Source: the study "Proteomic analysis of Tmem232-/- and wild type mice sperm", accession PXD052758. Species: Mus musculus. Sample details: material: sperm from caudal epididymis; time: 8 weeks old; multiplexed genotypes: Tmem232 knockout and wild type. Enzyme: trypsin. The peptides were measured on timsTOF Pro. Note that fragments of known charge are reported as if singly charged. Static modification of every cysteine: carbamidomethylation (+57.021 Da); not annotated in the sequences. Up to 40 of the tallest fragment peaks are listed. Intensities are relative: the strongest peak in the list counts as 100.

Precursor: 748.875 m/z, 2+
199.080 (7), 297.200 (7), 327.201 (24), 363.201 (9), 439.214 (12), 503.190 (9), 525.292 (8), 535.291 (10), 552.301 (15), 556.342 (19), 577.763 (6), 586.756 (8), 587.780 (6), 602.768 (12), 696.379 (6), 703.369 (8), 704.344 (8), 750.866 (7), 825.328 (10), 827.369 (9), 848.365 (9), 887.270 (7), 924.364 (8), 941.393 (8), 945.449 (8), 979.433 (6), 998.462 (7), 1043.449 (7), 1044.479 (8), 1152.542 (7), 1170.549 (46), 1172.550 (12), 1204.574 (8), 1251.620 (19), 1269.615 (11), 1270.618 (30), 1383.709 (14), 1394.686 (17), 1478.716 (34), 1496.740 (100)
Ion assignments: 439.21 = y3 +YEK, 552.30 = y4 +L, 827.37 = y6 +CD, 941.39 = y7 +N, 1170.55 = y9 +KT, 1269.62 = y10 +V, 327.20 = b3 +NLV, 556.34 = b5 +KT, 945.45 = b8 +NCD, 924.36 = y7-NH3, 1152.54 = y9-H2O, 1251.62 = y10-H2O, 1204.57 = b10-NH3, 1496.74 = prec, 503.19 = int NCDL
Candidate: NLVKTNCDLYEK, probability 0.99
Chemical formula: C64H105N17O22S
Intensity explained: 53%
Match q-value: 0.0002
Species: Mus musculus
Neutral mass: 1495.735 Da
Order not fixed by the main ion series: N1-L2, K4-T5, C7-D8, Y10-K12